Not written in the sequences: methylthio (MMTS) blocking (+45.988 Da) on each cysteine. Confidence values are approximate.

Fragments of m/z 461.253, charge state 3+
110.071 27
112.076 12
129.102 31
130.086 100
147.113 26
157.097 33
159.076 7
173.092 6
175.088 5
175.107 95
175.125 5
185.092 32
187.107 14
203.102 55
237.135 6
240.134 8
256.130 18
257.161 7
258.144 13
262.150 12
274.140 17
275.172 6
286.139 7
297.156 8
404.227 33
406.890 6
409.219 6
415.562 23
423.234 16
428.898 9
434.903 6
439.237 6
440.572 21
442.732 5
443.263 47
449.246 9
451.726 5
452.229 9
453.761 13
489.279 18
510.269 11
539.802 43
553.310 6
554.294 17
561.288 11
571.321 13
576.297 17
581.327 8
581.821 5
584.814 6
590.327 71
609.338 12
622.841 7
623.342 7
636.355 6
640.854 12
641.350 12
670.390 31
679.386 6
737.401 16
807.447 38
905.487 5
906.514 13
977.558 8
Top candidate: TTTTAVHVQPAQK (confident, 99%)
Chemical formula: C59H100N18O20
Theoretical neutral mass: 1380.7361 Da
Share of listed intensity explained: 72%
Backbone bonds with an ion: 11 of 12
Precursor neutral mass: 1380.737 Da
Stretches of unproven order: P10-A11
Assignments: 110.071 -> imm. H; 129.102 -> y1-H2O; 130.086 -> y1-NH3; 147.113 -> y1; 173.092 -> internal TA; 175.107 -> a2; 185.092 -> b2-H2O; 203.102 -> b2; 237.135 -> internal VH; 256.130 -> internal TTA-H2O; 257.161 -> y2-H2O; 258.144 -> y2-NH3; 274.140 -> internal TTA; 275.172 -> y2; 286.139 -> b3-H2O; 297.156 -> internal QPA; 404.227 -> y7²⁺; 409.219 -> internal TAVH; 443.263 -> y4; 453.761 -> y8²⁺; 489.279 -> y9²⁺; 539.802 -> y10²⁺; 554.294 -> b11²⁺; 571.321 -> y5; 581.327 -> y11-H2O²⁺; 581.821 -> y11-NH3²⁺; 590.327 -> y11²⁺; 640.854 -> y12²⁺; 641.350 -> y12²⁺ isotope; 670.390 -> y6; 807.447 -> y7; 906.514 -> y8; 977.558 -> y9

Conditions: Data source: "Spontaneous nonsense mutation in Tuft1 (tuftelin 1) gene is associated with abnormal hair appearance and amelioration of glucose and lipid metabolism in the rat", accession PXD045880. Derived from Rattus norvegicus. Conditions of this sample: strain: BXH6 recombinant inbred; material: liver; genotype: Tuft1 nonsense mutant. Digestion of the proteins employed trypsin. Mass spectrometer Orbitrap Exploris 480, fragmentation HCD.